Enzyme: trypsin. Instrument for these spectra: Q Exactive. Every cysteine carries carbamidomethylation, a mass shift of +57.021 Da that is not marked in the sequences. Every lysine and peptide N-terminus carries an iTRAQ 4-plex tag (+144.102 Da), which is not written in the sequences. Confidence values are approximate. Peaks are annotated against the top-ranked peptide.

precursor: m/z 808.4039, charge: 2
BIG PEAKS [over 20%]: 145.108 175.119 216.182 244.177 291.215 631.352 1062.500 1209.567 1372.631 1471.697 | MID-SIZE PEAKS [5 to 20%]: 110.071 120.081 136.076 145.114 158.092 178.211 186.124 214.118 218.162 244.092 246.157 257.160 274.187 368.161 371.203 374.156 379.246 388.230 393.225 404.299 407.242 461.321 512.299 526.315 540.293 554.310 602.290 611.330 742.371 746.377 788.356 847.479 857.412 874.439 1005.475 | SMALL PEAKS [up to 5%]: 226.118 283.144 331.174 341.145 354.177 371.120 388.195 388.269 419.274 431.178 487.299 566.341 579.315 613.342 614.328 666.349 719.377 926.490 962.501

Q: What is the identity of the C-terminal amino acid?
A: The residue is arginine (R).

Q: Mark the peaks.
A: 175.119: y1 +R; 274.187: y2 +V; 388.230: y3 +N; 487.299: y4 +V; 631.352: y6 +GS; 746.377: y7 +D; 874.439: y8 +Q; 1005.475: y9 +M; 1062.500: y10 +G; 1209.567: y11 +F; 1372.631: y12 +Y; 244.177: b1 +V; 407.242: b2 +Y; 554.310: b3 +F; 611.330: b4 +G; 742.371: b5 +M; 158.092: y1-NH3; 257.160: y2-NH3; 371.203: y3-NH3; 613.342: y6-H2O; 614.328: y6-NH3; 857.412: y8-NH3; 216.182: a1; 379.246: a2; 526.315: a3; 186.124: int VN-CO; 214.118: int VN; 244.092: int QD; 368.161: int YFG; 120.081: imm. F; 136.076: imm. Y; 145.108: whole tag

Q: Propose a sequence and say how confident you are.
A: VYFGMQDGSVNVR, probability 0.99

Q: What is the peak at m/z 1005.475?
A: mz=1005.475; ion=y9; description=the last 9 residues (MQDGSVNVR), charge 1+

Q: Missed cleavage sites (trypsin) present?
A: None.

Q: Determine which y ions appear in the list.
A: y1, y2, y3, y4, y6, y7, y8, y9, y10, y11 and y12.

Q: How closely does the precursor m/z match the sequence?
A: Computed m/z 808.4046, giving -0.8 ppm error.